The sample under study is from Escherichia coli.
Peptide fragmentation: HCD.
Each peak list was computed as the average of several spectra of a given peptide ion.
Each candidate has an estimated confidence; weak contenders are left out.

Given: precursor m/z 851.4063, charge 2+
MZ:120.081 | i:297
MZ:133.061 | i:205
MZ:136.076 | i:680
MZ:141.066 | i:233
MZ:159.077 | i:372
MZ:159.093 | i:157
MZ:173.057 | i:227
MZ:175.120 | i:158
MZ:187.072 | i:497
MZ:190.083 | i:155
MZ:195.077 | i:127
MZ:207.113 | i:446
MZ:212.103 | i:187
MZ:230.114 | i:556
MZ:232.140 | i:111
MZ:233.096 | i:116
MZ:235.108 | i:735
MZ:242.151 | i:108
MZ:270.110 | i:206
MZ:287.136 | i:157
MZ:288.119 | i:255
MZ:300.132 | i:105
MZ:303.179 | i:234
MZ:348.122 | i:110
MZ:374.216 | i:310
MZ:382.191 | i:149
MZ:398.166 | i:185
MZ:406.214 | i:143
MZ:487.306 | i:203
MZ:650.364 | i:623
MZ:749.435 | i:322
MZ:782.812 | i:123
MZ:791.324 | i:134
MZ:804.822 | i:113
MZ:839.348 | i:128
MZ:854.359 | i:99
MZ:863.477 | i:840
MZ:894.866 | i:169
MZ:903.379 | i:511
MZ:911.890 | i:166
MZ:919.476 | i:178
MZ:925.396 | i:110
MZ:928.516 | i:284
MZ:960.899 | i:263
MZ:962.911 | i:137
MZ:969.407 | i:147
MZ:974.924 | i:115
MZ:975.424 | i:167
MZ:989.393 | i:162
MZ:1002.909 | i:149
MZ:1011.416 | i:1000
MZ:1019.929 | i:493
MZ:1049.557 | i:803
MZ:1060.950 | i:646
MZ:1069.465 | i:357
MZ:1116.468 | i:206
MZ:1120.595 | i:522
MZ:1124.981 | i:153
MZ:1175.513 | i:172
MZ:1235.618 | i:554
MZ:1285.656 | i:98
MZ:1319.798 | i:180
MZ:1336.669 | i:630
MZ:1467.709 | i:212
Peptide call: YAMTDAWNVYLAAGR - secure, 99%
Mods: none | Formula: C77H112N20O22S | Intensity explained: 50% | Backbone bonds with an ion: 13 of 14
Marked peaks: 863.477 y8+, 1049.557 y9+, 235.108 b2+, 136.076 immonium Y, 1336.669 y12+, 650.364 y6+, 1235.618 y11+, 1120.595 y10+, 187.072 int. DA, 207.113 a2+, 159.077 int. DA-CO, 749.435 y7+, 374.216 y4+, 288.119 int. TDA, 303.179 y3+, 1467.709 y13+, 270.110 int. TDA-H2O, 487.306 y5+, 175.120 y1+, 159.093 immonium W, 839.348 b7+, 233.096 int. MT, 232.140 y2+, 348.122 int. MTD